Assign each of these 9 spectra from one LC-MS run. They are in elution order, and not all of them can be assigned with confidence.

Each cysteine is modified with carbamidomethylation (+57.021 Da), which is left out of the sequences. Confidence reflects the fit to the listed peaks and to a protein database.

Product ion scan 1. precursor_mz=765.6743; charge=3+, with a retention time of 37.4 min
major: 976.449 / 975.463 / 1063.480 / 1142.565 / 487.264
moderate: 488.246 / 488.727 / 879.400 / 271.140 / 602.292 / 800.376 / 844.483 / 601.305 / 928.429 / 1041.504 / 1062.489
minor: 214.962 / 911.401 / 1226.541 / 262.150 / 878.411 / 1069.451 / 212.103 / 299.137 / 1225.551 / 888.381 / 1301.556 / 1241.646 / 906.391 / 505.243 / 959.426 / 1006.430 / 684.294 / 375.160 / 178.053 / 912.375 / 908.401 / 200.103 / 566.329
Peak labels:
| m/z | ion |
|---|---|
| 212.103 | internal-PN |
| 262.150 | y2 |
| 299.137 | internal-SPN |
| 488.246 | y4 |
| 488.727 | y8^2+ |
| 505.243 | b4 |
| 602.292 | y5 |
| 879.400 | y7 |
| 888.381 | b8-H2O |
| 906.391 | b8 |
| 959.426 | y8-NH3 |
| 976.449 | y8 |
| 1063.480 | y9 |
| 1069.451 | b9 |
| 1226.541 | y10 |
| 1301.556 | b11-H2O |
Suggested sequence: FN[+0.9840]KNNEGTYYSPNYNPQ[+0.9840]SR [25%] or FNKN[+0.9840]NEGTYYSPNYNPQ[+0.9840]SR [25%] or FN[+0.9840]KNNEGTYYSPNYN[+0.9840]PQSR [15%] or FNKN[+0.9840]NEGTYYSPNYN[+0.9840]PQSR [10%]
Localization is not certain.

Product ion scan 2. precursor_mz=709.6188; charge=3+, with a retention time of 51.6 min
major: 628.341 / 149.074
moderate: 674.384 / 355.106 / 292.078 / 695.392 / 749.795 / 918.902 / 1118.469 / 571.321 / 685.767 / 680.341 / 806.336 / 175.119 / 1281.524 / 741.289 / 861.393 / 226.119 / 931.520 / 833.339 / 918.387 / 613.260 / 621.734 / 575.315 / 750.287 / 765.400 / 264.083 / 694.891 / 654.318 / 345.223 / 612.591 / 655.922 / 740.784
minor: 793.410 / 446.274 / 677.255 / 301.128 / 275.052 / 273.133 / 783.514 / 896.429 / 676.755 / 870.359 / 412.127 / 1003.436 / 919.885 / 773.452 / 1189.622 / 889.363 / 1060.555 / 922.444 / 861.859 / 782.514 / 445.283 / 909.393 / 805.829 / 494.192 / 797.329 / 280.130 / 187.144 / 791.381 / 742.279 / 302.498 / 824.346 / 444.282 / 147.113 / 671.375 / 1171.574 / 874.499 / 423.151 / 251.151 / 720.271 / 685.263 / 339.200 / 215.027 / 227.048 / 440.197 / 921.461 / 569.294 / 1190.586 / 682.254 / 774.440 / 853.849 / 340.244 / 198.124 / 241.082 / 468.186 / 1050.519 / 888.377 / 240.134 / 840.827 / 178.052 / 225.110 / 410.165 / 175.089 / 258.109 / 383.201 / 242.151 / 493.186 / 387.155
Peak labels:
| m/z | ion |
|---|---|
| 175.119 | y1 |
| 264.083 | a2 |
| 292.078 | b2 |
| 339.200 | internal-PQL |
| 345.223 | y3 |
| 383.201 | y7^2+ |
| 571.321 | y5 |
| 612.591 | y15^3+ |
| 628.341 | y6 |
| 676.755 | y11-NH3^2+ |
| 677.255 | y11-NH3^2+ M+1 |
| 685.263 | y11^2+ |
| 740.784 | y12-NH3^2+ |
| 741.289 | y12-NH3^2+ M+1 |
| 765.400 | y7 |
| 797.329 | y13-NH3^2+ |
| 805.829 | y13^2+ |
| 896.429 | y8 |
| 909.393 | y15-H2O^2+ |
| 918.387 | y15^2+ |
Suggested sequence: MCPQLQQYEMHGPEGLR with an iron(III) ion in place of three protons (+52.911 Da); the site is not settled [90%]

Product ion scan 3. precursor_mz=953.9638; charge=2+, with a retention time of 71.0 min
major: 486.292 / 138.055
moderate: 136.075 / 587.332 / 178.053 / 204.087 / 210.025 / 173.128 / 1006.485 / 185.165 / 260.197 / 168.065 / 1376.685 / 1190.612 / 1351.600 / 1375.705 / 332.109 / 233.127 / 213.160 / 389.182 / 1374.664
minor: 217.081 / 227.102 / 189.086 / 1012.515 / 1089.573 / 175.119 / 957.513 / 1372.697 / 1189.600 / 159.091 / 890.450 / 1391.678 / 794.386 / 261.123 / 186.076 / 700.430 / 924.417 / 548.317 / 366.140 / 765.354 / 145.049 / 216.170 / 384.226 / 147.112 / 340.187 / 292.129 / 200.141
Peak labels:
| m/z | ion |
|---|---|
| 147.112 | y1 |
| 185.165 | a2 |
| 213.160 | b2 |
| 260.197 | y2 |
| 340.187 | internal-PEL |
| 384.226 | b4 |
| 486.292 | y4 |
| 587.332 | y5 |
| 700.430 | y6 |
| 957.513 | y8 |
| 1189.600 | y10 |
| 1190.612 | y10 M+1 |
Suggested sequence: VIGNM[+15.9949]GQ[+0.9840]TMEQLTPELK as its M+1 isotope [60%] or VIGNM[+15.9949]GQTMEQ[+0.9840]LTPELK as its M+1 isotope [10%] or VIGNM[+15.9949]GQ[+0.9840]TMEQ[+0.9840]LTPELK [10%] or VIGN[+0.9840]M[+15.9949]GQ[+0.9840]TMEQLTPELK [5%]

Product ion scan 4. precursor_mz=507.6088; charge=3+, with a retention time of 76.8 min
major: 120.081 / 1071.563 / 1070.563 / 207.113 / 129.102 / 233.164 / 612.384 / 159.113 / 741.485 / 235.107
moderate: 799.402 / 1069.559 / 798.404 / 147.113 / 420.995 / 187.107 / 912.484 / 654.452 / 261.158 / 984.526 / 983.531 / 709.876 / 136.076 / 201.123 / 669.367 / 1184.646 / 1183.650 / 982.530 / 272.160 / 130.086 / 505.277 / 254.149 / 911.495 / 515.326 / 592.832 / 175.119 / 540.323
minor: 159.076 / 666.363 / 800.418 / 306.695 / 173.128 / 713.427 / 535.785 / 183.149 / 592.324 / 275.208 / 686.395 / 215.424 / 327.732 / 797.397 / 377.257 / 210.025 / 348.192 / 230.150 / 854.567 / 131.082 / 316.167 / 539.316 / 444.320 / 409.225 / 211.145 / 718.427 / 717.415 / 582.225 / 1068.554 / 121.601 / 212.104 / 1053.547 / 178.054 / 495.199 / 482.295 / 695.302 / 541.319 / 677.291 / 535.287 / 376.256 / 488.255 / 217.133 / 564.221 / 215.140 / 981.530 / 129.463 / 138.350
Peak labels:
| m/z | ion |
|---|---|
| 120.081 | F immonium |
| 129.102 | y1-H2O |
| 130.086 | y1-NH3 |
| 131.082 | y2^2+ |
| 147.113 | y1 |
| 173.128 | a2 |
| 201.123 | b2 |
| 217.133 | b4-H2O^2+ |
| 261.158 | y2 |
| 348.192 | internal-FSL |
| 535.785 | y9^2+ |
| 592.324 | y10^2+ |
| 983.531 | y8 |
| 984.526 | y8 M+1 |
| 1053.547 | y9-NH3 |
| 1070.563 | y9 |
| 1071.563 | y9 M+1 |
| 1183.650 | y10 |
| 1184.646 | y10 M+1 |
Suggested sequence: SIHLSIN[+0.9840]FFSLNK [90%]

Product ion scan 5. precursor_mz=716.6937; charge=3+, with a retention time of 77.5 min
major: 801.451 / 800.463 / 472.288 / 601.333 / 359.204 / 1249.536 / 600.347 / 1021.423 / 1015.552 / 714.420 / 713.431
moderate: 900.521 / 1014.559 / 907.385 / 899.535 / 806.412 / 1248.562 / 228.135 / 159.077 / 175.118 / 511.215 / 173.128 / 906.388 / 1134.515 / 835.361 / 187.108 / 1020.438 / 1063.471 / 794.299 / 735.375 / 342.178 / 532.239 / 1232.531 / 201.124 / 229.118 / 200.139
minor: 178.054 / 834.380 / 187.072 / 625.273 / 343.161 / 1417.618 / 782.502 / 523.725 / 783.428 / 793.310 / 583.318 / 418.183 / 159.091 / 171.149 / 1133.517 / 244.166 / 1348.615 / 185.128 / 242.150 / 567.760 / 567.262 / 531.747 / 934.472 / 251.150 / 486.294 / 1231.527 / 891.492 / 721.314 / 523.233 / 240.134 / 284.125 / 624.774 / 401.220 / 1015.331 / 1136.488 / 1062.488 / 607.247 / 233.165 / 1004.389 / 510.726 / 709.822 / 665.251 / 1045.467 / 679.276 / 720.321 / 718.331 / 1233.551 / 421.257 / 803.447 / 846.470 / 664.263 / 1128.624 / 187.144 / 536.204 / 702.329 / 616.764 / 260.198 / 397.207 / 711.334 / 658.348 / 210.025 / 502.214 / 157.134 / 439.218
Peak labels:
| m/z | ion |
|---|---|
| 159.077 | a2 |
| 173.128 | internal-SL-CO |
| 175.118 | y1 |
| 187.072 | b2 |
| 187.108 | internal-VS |
| 201.124 | internal-SL |
| 228.135 | y4-NH3^2+ |
| 229.118 | internal-LD |
| 242.150 | internal-LQ |
| 284.125 | b3 |
| 342.178 | y3-NH3 |
| 343.161 | internal-NLD |
| 359.204 | y3 |
| 472.288 | y4 |
| 502.214 | b9-H2O^2+ |
| 511.215 | b9^2+ |
| 536.204 | b5 |
| 567.760 | b10^2+ |
| 583.318 | y5-NH3 |
| 600.347 | y5 |
| 616.764 | b11-NH3^2+ |
| 625.273 | b11^2+ |
| 665.251 | b6 |
| 713.431 | y6 |
| 718.331 | b13^2+ |
| 721.314 | internal-PDHQ[+0.9840]EL |
| 783.428 | y7-NH3 |
| 794.299 | b7 |
| 800.463 | y7 |
| 899.535 | y8 |
| 907.385 | b8 |
| 1004.389 | b9-NH3 |
| 1014.559 | y9 |
| 1021.423 | b9 |
| 1134.515 | b10 |
| 1231.527 | b11-H2O |
| 1249.536 | b11 |
| 1348.615 | b12 |
| 1417.618 | b13-H2O |
Suggested sequence: DAPDHQ[+0.9840]ELNLDVSLQLPSR [90%] or DAPDHQELN[+0.9840]LDVSLQLPSR [5%]
Localization is not certain.

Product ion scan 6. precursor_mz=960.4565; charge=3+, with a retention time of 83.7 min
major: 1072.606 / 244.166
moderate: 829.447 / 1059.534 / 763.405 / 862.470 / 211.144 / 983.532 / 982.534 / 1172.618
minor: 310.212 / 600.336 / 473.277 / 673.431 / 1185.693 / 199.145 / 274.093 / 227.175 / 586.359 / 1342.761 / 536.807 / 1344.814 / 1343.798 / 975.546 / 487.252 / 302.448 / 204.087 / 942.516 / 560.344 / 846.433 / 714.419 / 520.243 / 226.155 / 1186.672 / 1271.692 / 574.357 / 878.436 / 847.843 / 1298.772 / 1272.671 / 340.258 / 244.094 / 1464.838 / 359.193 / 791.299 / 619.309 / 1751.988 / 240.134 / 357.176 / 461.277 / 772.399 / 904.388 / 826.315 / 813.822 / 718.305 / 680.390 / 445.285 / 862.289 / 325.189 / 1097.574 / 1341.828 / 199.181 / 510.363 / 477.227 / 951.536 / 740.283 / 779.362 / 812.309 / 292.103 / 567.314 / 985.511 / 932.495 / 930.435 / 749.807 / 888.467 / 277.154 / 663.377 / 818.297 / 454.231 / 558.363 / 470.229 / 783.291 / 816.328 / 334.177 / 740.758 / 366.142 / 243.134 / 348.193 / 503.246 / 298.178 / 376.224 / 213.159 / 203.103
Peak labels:
| m/z | ion |
|---|---|
| 199.145 | b2 |
| 199.181 | internal-LI-CO |
| 211.144 | internal-PL |
| 213.159 | internal-LV |
| 226.155 | y2-H2O |
| 227.175 | internal-LI |
| 243.134 | internal-EL |
| 244.094 | internal-EN |
| 244.166 | y2 |
| 277.154 | internal-YI |
| 310.212 | internal-PLV |
| 325.189 | internal-PLN |
| 357.176 | internal-LNE |
| 359.193 | y3 |
| 376.224 | internal-LVY |
| 454.231 | internal-PLNE |
| 470.229 | y4-NH3 |
| 473.277 | internal-PLVY |
| 487.252 | y4 |
| 520.243 | internal-YIQD |
| 536.807 | y9^2+ |
| 567.314 | internal-PLNEL |
| 586.359 | internal-PLVYI |
| 600.336 | y5 |
| 714.419 | y12^2+ |
| 763.405 | y6 |
| 791.299 | b13^2+ |
| 847.843 | b14^2+ |
| 862.470 | y7 |
| 904.388 | b15^2+ |
| 975.546 | y8 |
| 1072.606 | y9 |
| 1185.693 | y10 |
| 1298.772 | y11 |
| 1751.988 | y15 |
Suggested sequence: VVSM[+15.9949]DENFHPLNELIPLVYIQDPK plus an iron(III) ion in place of three protons (+52.911 Da), site not determined [90%]

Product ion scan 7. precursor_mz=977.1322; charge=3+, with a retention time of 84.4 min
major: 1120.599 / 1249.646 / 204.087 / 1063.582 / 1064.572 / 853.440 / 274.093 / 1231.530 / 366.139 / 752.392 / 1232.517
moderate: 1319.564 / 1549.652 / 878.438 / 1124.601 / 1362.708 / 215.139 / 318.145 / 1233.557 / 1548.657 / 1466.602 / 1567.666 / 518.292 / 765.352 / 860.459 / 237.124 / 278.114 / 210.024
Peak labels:
| m/z | ion |
|---|---|
| 215.139 | internal-TI |
| 518.292 | y5 |
| 752.392 | y7 |
| 853.440 | y8 |
| 1063.582 | y10 |
| 1120.599 | y11 |
| 1232.517 | b11 |
| 1249.646 | y12 |
| 1319.564 | b12 |
| 1362.708 | y13 |
| 1466.602 | b13 |
| 1549.652 | b14-H2O |
| 1567.666 | b14 |
Suggested sequence: FSDEGTHESQ[+0.9840]ISFTIEGPLTSFGLSNK [60%] or FSDEGTHESQISFTIEGPLTSFGLSNK as its M+1 isotope [15%]
Either deamidation, or the instrument picked a heavier isotope.

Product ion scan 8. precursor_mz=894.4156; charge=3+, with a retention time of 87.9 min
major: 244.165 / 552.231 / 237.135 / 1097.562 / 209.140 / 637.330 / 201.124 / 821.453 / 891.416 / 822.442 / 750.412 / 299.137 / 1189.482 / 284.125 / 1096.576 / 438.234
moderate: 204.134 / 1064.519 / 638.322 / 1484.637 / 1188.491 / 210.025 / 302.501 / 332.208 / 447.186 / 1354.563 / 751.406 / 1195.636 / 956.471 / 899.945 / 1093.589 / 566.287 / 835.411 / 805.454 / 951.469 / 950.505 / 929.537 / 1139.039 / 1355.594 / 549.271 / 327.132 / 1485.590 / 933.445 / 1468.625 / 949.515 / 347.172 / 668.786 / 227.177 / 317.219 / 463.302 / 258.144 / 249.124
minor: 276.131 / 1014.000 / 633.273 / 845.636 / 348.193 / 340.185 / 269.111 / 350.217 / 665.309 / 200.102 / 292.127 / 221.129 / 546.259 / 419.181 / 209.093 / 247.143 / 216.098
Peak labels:
| m/z | ion |
|---|---|
| 258.144 | y2-NH3 |
| 299.137 | a2 |
| 327.132 | b2 |
| 347.172 | internal-FQA |
| 438.234 | y3 |
| 549.271 | y4-NH3 |
| 566.287 | y4 |
| 637.330 | y5 |
| 750.412 | y6 |
| 821.453 | y7 |
| 949.515 | y8 |
| 1096.576 | y9 |
| 1189.482 | b12-H2O |
| 1195.636 | y10 |
| 1354.563 | b13 |
| 1485.590 | b14 |
Suggested sequence: YYGGGYGSTQ[+0.9840]ATFMVFQALAQYQK as its M+1 isotope [70%] or YYGGGYGSTQATFMVFQ[+0.9840]ALAQYQK as its M+1 isotope [15%] or YYGGGYGSTQ[+0.9840]ATFMVFQ[+0.9840]ALAQYQK [5%]
Either deamidation, or the instrument picked a heavier isotope.

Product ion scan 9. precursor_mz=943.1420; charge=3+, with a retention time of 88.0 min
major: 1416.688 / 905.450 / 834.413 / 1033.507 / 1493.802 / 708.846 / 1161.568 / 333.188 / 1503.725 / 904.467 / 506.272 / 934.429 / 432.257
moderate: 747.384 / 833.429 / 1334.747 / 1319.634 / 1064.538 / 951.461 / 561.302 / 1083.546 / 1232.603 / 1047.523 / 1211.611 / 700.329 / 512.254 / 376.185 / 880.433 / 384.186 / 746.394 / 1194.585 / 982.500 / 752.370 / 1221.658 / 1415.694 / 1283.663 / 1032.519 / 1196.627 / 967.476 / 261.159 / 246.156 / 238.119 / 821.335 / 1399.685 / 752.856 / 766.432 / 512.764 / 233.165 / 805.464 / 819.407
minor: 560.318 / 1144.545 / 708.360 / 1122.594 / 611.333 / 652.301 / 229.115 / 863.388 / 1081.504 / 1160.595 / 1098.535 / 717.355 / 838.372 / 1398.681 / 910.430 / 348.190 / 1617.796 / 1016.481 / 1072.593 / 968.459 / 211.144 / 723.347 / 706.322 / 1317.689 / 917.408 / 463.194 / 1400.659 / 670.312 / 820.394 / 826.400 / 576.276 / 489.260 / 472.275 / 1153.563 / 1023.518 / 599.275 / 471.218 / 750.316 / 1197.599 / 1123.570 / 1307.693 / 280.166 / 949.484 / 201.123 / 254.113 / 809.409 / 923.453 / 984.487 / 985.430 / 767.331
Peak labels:
| m/z | ion |
|---|---|
| 201.123 | a2 |
| 229.115 | b2 |
| 233.165 | internal-FL-CO |
| 246.156 | y2 |
| 261.159 | internal-FL |
| 333.188 | y3 |
| 348.190 | a3 |
| 376.185 | b3 |
| 384.186 | internal-PSAQ |
| 432.257 | y4 |
| 463.194 | internal-NNYA |
| 561.302 | y5 |
| 700.329 | b6-NH3 |
| 708.846 | y13^2+ |
| 717.355 | b6 |
| 747.384 | y6 |
| 752.370 | y14^2+ |
| 834.413 | y7 |
| 863.388 | b7-NH3 |
| 880.433 | b7 |
| 905.450 | y8 |
| 934.429 | b8-NH3 |
| 951.461 | b8 |
| 1016.481 | y9-NH3 |
| 1033.507 | y9 |
| 1047.523 | b9-NH3 |
| 1064.538 | b9 |
| 1144.545 | y10-NH3 |
| 1161.568 | y10 |
| 1194.585 | b10-NH3 |
| 1211.611 | b10 |
| 1232.603 | y11 |
| 1319.634 | y12 |
| 1398.681 | y13-H2O |
| 1399.685 | y13-H2O M+1 |
| 1416.688 | y13 |
| 1503.725 | y14 |
Suggested sequence: IDFLNNYALFLSPSAQQASWQ[+0.9840]VSAR [90%]

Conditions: Sample: Homo sapiens. The proteins had been digested by trypsin. These spectra were measured on Q Exactive HF.